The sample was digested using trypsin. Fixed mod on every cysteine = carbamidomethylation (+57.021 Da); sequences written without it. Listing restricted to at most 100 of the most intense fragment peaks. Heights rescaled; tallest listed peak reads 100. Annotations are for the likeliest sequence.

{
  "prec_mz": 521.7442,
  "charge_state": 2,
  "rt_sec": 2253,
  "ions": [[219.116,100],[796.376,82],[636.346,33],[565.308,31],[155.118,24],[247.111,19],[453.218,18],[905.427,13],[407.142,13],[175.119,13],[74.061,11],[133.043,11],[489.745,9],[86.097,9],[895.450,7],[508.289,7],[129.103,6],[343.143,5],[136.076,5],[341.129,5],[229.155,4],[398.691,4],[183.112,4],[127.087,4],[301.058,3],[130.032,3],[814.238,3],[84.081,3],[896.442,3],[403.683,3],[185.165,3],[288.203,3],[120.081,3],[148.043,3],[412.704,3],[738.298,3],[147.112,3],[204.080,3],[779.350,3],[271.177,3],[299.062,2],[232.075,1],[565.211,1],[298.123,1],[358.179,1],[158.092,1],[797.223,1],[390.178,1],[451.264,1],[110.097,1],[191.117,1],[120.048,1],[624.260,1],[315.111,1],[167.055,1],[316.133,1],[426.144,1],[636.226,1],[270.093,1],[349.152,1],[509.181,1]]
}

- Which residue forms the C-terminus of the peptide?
  Arginine (R)

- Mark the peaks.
  a2: 219.116
y7: 796.376
y6: 636.346
y5: 565.308
b2: 247.111
b3: 407.142
y1: 175.119
imm(C(cam)): 133.043
precursor-CH4SO^2: 489.745
imm(L/I): 86.097
y8: 895.450
y4: 508.289
b3-CH4SO: 343.143
imm(Y): 136.076
y7^2: 398.691
b2-CH4SO: 183.112
y2: 288.203
internal CA-CO: 204.080
y7-NH3: 779.350
y2-NH3: 271.177
internal CA: 232.075
y1-NH3: 158.092
y7-NH3^2: 390.178
y3: 451.264
a1: 120.048
internal AGGY: 349.152

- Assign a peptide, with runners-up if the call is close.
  {"M(ox)VCAGGYIR": 0.99}

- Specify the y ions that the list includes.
  y1, y2, y3, y4, y5, y6, y7 and y8.

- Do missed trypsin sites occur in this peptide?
  No site was missed.

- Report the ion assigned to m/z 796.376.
  m/z 796.376: y7, the last 7 residues (CAGGYIR), charge 1+.